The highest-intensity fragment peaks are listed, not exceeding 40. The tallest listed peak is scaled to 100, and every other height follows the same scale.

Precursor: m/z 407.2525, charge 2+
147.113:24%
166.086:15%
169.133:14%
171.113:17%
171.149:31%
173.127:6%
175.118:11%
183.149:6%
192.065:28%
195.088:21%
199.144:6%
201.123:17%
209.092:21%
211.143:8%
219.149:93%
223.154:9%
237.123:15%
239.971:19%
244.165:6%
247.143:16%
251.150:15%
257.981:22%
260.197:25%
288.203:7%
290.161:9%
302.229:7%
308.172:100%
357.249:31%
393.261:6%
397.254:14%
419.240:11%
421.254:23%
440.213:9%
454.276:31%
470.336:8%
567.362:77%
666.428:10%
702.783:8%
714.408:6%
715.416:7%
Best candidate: FVIGHLK [0.99]
Precursor mass error: -0.5 ppm
Matched intensity: 51%
Assignments:
147.113:24% y1+
166.086:15% unassigned
169.133:14% unassigned
171.113:17% unassigned
171.149:31% unassigned
173.127:6% unassigned
175.118:11% unassigned
183.149:6% unassigned
192.065:28% unassigned
195.088:21% unassigned
199.144:6% unassigned
201.123:17% unassigned
209.092:21% unassigned
211.143:8% unassigned
219.149:93% a2+
223.154:9% unassigned
237.123:15% unassigned
239.971:19% unassigned
244.165:6% unassigned
247.143:16% b2+
251.150:15% unassigned
257.981:22% unassigned
260.197:25% y2+
288.203:7% unassigned
290.161:9% unassigned
302.229:7% unassigned
308.172:100% internal IGH
357.249:31% unassigned
393.261:6% unassigned
397.254:14% y3+
419.240:11% unassigned
421.254:23% internal IGHL
440.213:9% unassigned
454.276:31% y4+
470.336:8% unassigned
567.362:77% y5+
666.428:10% y6+
702.783:8% unassigned
714.408:6% unassigned
715.416:7% unassigned

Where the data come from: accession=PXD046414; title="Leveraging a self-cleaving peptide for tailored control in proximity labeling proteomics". The sample originates from Homo sapiens. Recorded for this sample: material: cells; extract: streptavidin pull-down of biotinylated proteins. Proteins were cut into peptides with trypsin. For these measurements the instrument was Q Exactive HF. Multiply charged fragments may be listed at their singly charged m/z, since the data were charge-deconvoluted.